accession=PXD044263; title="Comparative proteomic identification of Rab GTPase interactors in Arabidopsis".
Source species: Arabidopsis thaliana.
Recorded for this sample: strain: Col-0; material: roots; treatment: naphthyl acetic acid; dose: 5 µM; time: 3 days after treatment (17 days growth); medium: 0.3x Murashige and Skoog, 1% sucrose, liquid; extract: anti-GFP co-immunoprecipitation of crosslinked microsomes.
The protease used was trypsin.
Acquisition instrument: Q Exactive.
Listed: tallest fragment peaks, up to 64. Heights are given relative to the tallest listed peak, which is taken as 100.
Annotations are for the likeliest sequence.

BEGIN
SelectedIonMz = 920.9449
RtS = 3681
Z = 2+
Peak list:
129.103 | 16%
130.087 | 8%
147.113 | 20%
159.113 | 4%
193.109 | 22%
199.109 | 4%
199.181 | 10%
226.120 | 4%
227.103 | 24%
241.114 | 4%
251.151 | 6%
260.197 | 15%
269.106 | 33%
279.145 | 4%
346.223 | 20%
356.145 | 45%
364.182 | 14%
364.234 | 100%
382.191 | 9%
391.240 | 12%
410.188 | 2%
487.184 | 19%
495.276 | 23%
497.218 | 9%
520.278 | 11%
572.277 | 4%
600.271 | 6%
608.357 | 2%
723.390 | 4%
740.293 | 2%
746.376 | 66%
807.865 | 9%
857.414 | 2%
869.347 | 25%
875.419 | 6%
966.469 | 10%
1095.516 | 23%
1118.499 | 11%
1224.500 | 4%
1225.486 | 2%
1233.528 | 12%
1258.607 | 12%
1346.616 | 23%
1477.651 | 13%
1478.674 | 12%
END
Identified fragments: 147.113 (y1+) | 260.197 (y2+) | 391.240 (y3+) | 520.278 (y4+) | 746.376 (y6+) | 875.419 (y7+) | 1118.499 (y9+) | 1233.528 (y10+) | 1346.616 (y11+) | 1477.651 (y12+) | 807.865 (y13++) | 364.234 (b3+) | 495.276 (b4+) | 608.357 (b5+) | 723.390 (b6+) | 966.469 (b8+) | 1095.516 (b9+) | 129.103 (y1-H2O+) | 130.087 (y1-NH3+) | 857.414 (y7-H2O+) | 346.223 (b3-H2O+) | 199.181 (a2+) | 199.109 (internal EP-CO) | 227.103 (internal EP) | 241.114 (internal HM-CO) | 251.151 (internal IH) | 269.106 (internal HM) | 356.145 (internal EEP) | 382.191 (internal IHM) | 487.184 (internal PEEM) | 497.218 (internal HMLD) | 600.271 (internal PEEML)
Best match: LIHMLDNEEPEEMLK
Match probability: 99%
Competing matches: none found
Mods: none
Molecular formula: C79H129N19O27S2
Precursor error: +0.3 ppm
Explained intensity: 84%
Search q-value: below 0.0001
Observed mass: 1839.875 Da